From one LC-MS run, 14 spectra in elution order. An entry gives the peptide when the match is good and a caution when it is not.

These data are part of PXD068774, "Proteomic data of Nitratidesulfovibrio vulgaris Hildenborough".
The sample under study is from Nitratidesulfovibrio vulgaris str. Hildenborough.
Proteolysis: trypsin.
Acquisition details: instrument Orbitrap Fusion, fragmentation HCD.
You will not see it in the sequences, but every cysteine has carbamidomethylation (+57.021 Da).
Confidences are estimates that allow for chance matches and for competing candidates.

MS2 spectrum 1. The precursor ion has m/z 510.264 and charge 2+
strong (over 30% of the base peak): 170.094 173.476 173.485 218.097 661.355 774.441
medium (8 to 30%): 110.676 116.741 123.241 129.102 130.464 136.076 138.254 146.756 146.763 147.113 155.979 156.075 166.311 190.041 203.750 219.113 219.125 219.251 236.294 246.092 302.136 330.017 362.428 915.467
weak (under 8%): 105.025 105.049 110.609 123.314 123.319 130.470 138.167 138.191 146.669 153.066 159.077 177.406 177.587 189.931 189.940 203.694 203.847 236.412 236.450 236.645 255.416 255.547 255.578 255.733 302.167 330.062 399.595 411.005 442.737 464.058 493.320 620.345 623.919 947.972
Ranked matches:
1) NMIGNTLEK, 35%
2) another sequence or form, 65%
Fragment assignments: 129.102 y1-H2O | 147.113 y1 | 218.097 a2 | 236.645 y4-H2O^2+ | 246.092 b2 | 661.355 y6 | 774.441 y7

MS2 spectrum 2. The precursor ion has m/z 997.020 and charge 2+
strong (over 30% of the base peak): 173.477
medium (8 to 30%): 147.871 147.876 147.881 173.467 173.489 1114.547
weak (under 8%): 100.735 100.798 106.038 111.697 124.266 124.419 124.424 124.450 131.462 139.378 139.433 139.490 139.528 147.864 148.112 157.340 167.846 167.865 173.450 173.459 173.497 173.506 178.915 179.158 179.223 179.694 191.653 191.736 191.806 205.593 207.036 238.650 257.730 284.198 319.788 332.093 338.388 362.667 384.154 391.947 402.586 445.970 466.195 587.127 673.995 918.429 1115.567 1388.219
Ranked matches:
1) LGIIPDGNVPVPQNSESTR, 60%
2) another sequence or form, 40%
Fragment assignments: 284.198 b3 | 918.429 y8 | 1114.547 y10

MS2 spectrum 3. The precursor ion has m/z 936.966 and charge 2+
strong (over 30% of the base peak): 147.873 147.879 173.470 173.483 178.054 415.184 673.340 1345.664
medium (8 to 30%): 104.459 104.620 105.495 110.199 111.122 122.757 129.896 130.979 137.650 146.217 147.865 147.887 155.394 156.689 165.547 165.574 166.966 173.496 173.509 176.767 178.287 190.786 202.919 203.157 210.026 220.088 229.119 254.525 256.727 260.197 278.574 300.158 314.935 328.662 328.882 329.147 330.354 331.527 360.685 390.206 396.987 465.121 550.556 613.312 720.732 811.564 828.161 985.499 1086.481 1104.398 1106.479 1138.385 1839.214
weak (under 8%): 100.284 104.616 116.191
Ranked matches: no reliable match

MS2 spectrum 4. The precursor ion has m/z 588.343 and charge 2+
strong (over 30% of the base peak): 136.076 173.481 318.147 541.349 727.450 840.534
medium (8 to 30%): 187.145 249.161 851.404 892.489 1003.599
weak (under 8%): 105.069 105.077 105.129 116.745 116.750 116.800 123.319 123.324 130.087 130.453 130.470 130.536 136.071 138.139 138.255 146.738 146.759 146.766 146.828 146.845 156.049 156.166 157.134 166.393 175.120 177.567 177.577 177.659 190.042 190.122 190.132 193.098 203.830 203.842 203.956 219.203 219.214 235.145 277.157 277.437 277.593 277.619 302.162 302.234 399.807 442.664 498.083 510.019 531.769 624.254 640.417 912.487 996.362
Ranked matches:
1) ATYISVPGLVR, 98%
Molecular formula: C54H90N14O15
Source protein: Dehydrogenase, putative (DVUA0098, Q72WJ1)
Protein's organism: Nitratidesulfovibrio vulgaris
Fragment assignments: 136.076 imm. Y | 175.120 y1 | 318.147 b3-H2O | 541.349 y5 | 640.417 y6 | 727.450 y7 | 840.534 y8 | 1003.599 y9

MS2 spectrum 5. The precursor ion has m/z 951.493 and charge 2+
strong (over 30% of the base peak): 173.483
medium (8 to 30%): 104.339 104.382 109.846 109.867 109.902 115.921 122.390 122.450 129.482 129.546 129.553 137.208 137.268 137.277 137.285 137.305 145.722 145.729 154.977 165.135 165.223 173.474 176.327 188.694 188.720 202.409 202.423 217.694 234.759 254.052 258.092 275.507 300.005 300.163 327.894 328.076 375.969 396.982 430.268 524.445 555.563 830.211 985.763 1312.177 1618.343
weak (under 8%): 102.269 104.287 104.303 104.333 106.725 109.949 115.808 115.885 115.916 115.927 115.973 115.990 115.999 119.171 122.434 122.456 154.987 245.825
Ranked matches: unknown

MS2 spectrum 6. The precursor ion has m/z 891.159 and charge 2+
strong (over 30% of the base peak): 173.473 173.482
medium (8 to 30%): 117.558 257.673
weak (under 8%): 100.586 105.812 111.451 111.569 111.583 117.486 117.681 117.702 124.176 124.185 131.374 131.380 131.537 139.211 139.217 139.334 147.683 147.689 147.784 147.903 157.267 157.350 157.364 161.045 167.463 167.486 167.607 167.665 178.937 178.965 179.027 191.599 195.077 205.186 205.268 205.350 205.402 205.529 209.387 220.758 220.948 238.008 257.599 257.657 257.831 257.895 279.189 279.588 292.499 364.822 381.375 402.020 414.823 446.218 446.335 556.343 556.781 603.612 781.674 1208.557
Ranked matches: no reliable match

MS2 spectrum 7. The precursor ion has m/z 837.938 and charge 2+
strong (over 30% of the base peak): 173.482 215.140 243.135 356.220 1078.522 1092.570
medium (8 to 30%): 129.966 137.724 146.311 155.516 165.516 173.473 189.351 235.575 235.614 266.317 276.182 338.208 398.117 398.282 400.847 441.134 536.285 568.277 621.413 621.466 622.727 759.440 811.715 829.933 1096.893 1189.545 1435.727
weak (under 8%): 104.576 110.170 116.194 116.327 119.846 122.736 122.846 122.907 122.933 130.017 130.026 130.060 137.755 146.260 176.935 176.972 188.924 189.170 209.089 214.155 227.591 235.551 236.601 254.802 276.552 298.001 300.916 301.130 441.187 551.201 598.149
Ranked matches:
1) EILLQGQDEIFNQK, 70%
2) another sequence or form, 30%
Fragment assignments: 215.140 a2 | 243.135 b2 | 338.208 b3-H2O | 356.220 b3 | 536.285 y4 | 1078.522 y9 | 1189.545 y10-NH3

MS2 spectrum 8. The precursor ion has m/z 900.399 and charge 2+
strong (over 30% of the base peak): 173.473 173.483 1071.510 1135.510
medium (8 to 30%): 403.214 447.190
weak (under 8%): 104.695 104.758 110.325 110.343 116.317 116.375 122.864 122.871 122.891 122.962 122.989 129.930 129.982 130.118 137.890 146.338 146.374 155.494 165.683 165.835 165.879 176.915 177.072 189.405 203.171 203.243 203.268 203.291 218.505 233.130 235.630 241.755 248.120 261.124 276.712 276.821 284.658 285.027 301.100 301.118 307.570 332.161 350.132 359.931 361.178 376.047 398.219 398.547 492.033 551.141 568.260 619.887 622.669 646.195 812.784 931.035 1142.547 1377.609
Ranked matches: none found

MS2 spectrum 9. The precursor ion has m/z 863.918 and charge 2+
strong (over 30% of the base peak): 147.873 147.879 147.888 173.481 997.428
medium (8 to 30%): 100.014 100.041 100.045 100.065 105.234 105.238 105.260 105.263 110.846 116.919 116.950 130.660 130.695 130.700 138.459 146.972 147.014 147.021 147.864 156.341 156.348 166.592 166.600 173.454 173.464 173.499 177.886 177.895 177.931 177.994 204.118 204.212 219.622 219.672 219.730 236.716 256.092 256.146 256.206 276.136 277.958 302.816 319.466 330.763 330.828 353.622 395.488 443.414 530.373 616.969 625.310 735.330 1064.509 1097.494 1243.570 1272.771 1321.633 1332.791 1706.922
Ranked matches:
1) LLEGAFVFDGTGDETR, 60%
2) another sequence or form, 40%
Fragment assignments: 735.330 y7 | 997.428 y9 | 1243.570 y11

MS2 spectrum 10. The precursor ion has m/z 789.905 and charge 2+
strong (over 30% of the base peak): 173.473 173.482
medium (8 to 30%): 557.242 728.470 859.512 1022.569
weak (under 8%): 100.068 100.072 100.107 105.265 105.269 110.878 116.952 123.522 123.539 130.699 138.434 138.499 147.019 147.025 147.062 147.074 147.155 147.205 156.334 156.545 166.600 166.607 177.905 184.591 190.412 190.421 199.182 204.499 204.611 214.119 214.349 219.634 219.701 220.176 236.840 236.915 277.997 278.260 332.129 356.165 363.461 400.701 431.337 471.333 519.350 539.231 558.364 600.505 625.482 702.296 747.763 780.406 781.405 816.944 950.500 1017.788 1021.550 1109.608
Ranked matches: not identified

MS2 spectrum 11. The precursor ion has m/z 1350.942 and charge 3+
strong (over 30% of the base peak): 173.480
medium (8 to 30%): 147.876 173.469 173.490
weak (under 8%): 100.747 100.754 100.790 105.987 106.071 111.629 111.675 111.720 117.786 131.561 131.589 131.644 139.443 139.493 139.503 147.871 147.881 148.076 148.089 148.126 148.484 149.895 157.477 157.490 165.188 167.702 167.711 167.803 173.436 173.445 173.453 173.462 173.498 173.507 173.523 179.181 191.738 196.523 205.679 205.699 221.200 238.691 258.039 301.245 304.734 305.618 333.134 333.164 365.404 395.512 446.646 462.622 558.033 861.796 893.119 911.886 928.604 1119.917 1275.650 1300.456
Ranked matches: unassigned

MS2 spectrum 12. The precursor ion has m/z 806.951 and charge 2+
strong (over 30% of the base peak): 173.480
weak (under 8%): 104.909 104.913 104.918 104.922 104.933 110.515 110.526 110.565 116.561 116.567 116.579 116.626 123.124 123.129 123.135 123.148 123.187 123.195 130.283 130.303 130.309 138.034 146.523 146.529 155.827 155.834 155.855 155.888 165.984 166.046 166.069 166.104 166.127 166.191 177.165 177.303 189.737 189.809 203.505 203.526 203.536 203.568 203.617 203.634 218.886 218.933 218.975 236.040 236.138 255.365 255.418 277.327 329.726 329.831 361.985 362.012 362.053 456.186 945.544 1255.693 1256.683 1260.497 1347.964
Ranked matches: no peptide assigned

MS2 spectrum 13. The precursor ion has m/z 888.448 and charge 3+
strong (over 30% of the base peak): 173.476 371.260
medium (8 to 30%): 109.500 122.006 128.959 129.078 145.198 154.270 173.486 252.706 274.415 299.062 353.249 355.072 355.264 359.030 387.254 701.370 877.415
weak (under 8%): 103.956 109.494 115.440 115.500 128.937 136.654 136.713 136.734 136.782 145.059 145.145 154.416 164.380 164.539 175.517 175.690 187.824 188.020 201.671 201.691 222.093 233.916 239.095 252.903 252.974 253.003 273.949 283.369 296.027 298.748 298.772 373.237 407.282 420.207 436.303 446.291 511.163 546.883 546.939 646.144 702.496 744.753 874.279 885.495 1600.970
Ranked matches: unidentified

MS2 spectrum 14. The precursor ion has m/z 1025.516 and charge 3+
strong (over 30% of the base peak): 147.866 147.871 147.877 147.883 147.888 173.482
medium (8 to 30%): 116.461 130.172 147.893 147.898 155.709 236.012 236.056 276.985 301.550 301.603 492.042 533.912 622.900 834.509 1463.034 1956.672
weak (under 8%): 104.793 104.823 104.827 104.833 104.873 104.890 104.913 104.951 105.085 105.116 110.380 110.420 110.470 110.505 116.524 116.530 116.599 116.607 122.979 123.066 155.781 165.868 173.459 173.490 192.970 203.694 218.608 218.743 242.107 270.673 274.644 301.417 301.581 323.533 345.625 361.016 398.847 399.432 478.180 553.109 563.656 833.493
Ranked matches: no reliable match